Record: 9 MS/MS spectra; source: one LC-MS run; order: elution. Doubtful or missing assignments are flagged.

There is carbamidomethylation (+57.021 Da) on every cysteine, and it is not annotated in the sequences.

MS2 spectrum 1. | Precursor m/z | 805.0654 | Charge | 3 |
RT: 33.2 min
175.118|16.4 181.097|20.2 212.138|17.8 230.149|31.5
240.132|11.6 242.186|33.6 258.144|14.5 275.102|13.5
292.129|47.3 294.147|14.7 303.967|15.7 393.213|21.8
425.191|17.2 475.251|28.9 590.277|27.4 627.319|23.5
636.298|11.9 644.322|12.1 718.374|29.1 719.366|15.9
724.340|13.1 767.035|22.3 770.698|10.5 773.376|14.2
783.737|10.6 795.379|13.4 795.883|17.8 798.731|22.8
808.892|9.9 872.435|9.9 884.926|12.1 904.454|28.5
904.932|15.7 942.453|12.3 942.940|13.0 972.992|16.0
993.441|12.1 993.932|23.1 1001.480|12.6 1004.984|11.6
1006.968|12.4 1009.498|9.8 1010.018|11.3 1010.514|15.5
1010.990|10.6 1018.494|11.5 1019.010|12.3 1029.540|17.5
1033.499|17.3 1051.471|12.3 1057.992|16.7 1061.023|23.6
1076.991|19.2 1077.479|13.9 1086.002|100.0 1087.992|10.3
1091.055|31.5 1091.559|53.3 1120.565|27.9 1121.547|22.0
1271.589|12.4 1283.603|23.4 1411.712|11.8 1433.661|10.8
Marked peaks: 294.15: y2 +M[Oxidation]K; 393.21: y3 +V; 904.93: y15 2+; 1004.98: y17 2+ +SI; 292.13: b2 +YQ; 1271.59: b10; 636.30: b10 2+; 1010.99: b17 2+; 230.15: y2-CH4SO; 972.99: y17-CH4SO 2+; 275.10: b2-NH3; 1009.50: b8-H2O; 1010.51: b8-NH3
Peptide: YQLSIHEREDSPQ[Deamidated]SHVLVM[Oxidation]K - likely

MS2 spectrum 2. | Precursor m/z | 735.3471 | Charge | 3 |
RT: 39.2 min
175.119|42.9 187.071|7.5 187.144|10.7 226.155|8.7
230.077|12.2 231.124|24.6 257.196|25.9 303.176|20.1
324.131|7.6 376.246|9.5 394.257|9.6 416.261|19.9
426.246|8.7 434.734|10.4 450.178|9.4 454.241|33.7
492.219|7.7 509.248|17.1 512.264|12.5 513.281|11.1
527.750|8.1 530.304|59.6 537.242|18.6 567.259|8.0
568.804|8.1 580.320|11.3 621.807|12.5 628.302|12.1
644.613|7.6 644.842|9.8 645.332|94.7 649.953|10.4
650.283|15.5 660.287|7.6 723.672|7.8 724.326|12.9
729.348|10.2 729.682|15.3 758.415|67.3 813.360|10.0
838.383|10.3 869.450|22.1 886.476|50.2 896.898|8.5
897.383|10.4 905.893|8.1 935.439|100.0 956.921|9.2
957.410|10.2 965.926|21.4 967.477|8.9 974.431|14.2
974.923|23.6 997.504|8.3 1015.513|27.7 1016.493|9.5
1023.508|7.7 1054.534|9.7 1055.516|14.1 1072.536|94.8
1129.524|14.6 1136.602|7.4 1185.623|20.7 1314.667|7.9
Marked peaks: 175.12: y1 +R; 303.18: y2 +Q; 416.26: y3 +L; 530.30: y4 +N; 645.33: y5 +D; 758.42: y6 +I; 886.48: y7 +Q; 1015.51: y8 +E; 1072.54: y9 +G; 1185.62: y10 +L; 905.89: y16 2+; 649.95: y17 3+ +H; 257.20: b2 +KK; 394.26: b3 +H; 580.32: b5 +AD; 513.28: y4-NH3; 628.30: y5-NH3; 869.45: y7-NH3; 434.73: y7-H2O 2+; 997.50: y8-H2O; 1054.53: y9-H2O; 1055.52: y9-NH3; 897.38: y16-NH3 2+; 376.25: b3-H2O; 729.35: parent-H2O 3+; 187.07: AD internal; 230.08: DN internal; 324.13: HAD internal; 650.28: y17 3+ 13C; 729.68: parent-H2O 3+ 13C
Peptide: KKHADSVAELGEQIDNLQR with an iron(III) ion in place of three protons (+52.911 Da) (unlocalised) - very likely

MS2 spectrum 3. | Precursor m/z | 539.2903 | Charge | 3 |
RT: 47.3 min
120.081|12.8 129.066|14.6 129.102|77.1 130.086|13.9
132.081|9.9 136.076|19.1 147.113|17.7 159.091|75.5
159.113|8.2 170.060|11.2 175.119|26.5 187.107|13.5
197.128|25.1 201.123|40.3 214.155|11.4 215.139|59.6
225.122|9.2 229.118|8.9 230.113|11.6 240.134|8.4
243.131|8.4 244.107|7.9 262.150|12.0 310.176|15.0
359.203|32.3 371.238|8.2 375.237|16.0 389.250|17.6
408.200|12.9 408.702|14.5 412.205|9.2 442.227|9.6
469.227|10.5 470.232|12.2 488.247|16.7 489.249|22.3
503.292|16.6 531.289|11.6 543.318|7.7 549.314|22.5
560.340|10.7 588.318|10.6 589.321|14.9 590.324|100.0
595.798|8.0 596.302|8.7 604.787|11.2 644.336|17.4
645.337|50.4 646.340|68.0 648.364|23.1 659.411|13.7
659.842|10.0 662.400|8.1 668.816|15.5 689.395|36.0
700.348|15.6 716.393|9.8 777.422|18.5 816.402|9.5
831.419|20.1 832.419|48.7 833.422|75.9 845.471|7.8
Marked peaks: -
Peptide: unknown

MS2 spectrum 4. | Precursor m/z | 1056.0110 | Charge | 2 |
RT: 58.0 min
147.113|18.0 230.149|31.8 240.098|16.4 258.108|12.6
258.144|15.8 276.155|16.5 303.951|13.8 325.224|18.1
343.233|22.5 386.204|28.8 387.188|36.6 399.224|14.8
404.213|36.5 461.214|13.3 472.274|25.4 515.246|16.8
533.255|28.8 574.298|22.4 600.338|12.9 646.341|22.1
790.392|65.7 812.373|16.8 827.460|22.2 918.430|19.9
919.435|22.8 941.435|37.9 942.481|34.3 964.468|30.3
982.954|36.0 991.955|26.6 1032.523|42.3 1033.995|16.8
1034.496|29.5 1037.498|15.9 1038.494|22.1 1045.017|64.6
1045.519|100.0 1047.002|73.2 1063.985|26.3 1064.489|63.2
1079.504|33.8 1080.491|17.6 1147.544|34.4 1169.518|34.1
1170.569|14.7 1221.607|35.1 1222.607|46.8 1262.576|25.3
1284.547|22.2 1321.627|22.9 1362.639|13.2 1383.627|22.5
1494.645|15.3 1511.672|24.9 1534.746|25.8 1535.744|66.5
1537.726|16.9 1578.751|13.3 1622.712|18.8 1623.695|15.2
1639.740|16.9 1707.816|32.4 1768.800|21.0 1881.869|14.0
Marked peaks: 147.11: y1 +K; 276.16: y2 +E; 404.21: y3 +Q; 533.26: y4 +E; 646.34: y5 +L; 790.39: y7 +GS; 919.44: y8 +E; 1032.52: y9 +L; 1169.52: y10 +D[Cation:Na]; 1284.55: y11 +D; 1383.63: y12 +V; 1511.67: y13 +Q; 1639.74: y14 +Q; 1768.80: y15 +E; 1881.87: y16 +L; 941.44: y16 2+; 230.15: b2 +TK; 343.23: b3 +L; 472.27: b4 +E; 600.34: b5 +Q; 827.46: b7 +QV; 942.48: b8 +D; 1079.50: b9 +D[Cation:Na]; 1321.63: b11 +LE; 1578.75: b14 +GSL; 1707.82: b15 +E; 918.43: b16 2+ +Q; 982.95: b17 2+ +E; 258.14: y2-H2O; 386.20: y3-H2O; 387.19: y3-NH3; 515.25: y4-H2O; 1494.65: y13-NH3; 1622.71: y14-NH3; 325.22: b3-H2O; 1047.00: parent-H2O 2+; 240.10: EQ-H2O internal; 258.11: EQ internal
Peptide: TKLEQQVDDLEGSLEQEK with a sodium ion in place of a proton (+21.982 Da) (unlocalised) - very likely

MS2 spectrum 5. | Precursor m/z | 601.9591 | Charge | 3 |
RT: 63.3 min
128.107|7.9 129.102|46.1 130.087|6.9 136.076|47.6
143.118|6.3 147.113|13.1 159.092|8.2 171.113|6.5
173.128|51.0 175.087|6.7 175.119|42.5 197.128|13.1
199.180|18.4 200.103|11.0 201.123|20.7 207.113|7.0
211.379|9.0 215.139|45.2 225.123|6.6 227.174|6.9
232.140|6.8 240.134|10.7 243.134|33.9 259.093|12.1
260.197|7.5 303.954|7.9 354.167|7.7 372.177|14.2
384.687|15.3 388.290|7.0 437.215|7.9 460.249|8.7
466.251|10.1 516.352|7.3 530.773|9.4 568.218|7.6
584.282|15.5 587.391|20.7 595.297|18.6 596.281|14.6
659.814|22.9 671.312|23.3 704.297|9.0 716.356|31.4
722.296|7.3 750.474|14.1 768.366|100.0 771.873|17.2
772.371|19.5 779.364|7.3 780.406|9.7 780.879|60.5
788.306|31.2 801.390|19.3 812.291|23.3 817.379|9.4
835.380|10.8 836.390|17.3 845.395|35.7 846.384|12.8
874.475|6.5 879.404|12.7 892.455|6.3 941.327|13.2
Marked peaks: 175.12: y1 +R; 466.25: y8 2+; 530.77: y9 2+ +E; 595.30: y10 2+ +E; 659.81: y11 2+ +E; 716.36: y12 2+ +L; 780.88: y13 2+ +E; 845.40: y14 2+ +E; 243.13: b2 +IE; 372.18: b3 +E; 801.39: y7-NH3; 771.87: y13-H2O 2+; 772.37: y13-NH3 2+; 836.39: y14-H2O 2+; 225.12: b2-H2O; 354.17: b3-H2O; 215.14: a2
Peptide: IEELEEEIEAERASR isolated at M+1 - very likely
Matched intensity: 36% | Order not shown by the fragments: I8-S14

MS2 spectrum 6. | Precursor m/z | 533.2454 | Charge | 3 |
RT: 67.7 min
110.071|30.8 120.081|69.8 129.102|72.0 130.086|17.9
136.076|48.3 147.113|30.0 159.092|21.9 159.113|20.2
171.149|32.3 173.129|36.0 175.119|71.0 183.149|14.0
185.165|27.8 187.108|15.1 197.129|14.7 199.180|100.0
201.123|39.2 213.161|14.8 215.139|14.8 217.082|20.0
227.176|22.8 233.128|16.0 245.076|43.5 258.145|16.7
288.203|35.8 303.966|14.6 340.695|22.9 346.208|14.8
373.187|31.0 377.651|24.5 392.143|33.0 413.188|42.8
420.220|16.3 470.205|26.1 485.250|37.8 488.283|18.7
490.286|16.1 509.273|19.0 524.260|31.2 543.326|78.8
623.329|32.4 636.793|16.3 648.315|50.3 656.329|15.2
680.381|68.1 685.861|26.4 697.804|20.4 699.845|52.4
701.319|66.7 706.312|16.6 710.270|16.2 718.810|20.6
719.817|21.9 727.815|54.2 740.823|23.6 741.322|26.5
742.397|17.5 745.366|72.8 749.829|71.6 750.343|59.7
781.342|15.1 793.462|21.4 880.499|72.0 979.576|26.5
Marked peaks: 175.12: y1 +R; 485.25: y3 +YF; 648.32: y4 +Y; 745.37: y5 +P; 373.19: y5 2+; 706.31: y11 2+; 749.83: y12 2+ +S; 187.11: b2 +VS; 697.80: y11-NH3 2+; 740.82: y12-H2O 2+; 741.32: y12-NH3 2+; 159.11: a2; 120.08: imm F; 136.08: imm Y
Peptide: VSELTEGVPYYFR plus a calcium ion in place of two protons (+37.947 Da), site not determined - very likely
Protein match: Titin (Ttn, A2ASS6)

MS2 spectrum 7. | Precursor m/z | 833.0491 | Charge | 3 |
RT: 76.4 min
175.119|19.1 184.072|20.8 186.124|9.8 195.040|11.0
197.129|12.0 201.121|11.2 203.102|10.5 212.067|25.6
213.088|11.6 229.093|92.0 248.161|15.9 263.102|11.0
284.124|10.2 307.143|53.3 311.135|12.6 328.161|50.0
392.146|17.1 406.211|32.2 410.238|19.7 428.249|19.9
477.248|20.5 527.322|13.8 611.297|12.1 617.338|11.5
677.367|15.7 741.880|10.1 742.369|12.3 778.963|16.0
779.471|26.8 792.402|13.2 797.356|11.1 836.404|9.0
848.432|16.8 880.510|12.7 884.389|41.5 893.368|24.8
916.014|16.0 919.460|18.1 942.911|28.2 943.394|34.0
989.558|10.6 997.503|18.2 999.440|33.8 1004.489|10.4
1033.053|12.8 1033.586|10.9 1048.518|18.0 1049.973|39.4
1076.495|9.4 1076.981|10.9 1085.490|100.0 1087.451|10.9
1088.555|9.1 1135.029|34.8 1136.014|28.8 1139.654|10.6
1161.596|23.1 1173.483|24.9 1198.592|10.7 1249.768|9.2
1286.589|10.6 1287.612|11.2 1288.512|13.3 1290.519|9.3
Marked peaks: 175.12: y1 +R; 611.30: y4 +YIC; 797.36: y6 +GE; 884.39: y7 +S; 1173.48: y10 +SSD; 893.37: y15 2+; 942.91: y16 2+ +V; 999.44: y17 2+ +L; 1049.97: y18 2+ +T; 1085.49: y19 2+ +A; 1135.03: y20 2+ +V; 229.09: b2 +NN; 328.16: b3 +V; 1088.56: b10; 1076.50: y19-H2O 2+; 1076.98: y19-NH3 2+; 212.07: b2-NH3; 311.14: b3-NH3
Peptide: NNVATLVFTQVDSSDSGEYICR, carrying a sodium ion in place of a proton (+21.982 Da) at an undetermined site - very likely
Protein match: Titin (Ttn, A2ASS6)

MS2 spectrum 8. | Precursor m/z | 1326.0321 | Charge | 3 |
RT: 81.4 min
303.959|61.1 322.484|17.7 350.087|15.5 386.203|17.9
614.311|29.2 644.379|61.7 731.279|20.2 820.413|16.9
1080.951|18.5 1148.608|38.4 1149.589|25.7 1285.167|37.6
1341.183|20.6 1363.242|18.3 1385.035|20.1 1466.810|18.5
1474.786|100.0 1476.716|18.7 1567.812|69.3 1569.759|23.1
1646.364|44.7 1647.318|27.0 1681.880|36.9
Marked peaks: 644.38: y5; 1148.61: y9; 1474.79: y26 2+; 1567.81: y28 2+ +GE; 614.31: b6; 386.20: SAIN internal
Peptide: ISAINDAGVGEPAVIPNVEIVEKEVAPDFELDAELRR isolated at M+1 - toss-up

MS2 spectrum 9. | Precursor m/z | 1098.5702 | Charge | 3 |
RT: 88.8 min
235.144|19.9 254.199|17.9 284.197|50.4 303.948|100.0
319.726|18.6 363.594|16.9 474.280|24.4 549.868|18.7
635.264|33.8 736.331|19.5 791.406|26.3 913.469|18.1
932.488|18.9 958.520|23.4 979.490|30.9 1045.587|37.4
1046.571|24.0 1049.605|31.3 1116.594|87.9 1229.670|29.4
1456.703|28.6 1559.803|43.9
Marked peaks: 474.28: y3 +WIR; 958.52: y7; 1045.59: y8 +S; 1116.59: y9 +A; 1229.67: y10 +L; 284.20: b3 +VLA; 1559.80: b26 2+; 979.49: b9-H2O
Peptide: VLAVNQENEKLM[Oxidation]EEYEKLASELLEWIR isolated at M+1 - likely

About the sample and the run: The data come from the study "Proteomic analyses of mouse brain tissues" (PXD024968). The biological source of the sample is Mus musculus. Digestion: trypsin. MS instrument: Q Exactive HF | fragmentation: HCD.